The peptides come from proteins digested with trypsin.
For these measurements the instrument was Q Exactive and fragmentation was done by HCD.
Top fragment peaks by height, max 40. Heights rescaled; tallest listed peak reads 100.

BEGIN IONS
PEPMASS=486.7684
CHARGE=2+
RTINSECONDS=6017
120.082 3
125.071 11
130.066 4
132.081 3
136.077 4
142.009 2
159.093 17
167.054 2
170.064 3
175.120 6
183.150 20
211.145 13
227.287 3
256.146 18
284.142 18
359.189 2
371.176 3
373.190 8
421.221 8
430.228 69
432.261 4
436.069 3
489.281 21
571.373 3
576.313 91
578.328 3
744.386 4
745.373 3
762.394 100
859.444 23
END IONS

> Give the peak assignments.
175.120	y1
432.261	y4
489.281	y5
576.313	y6
762.394	y7
859.444	y8
430.228	y8^2+
211.145	b2
744.386	y7-H2O
745.373	y7-NH3
373.190	y7-NH3^2+
421.221	y8-H2O^2+
183.150	a2
256.146	int(PW-CO)
284.142	int(PW)
371.176	int(PWS)
159.093	Imm-W

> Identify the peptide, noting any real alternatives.
LPWSGSGLR
Est. probability: 0.99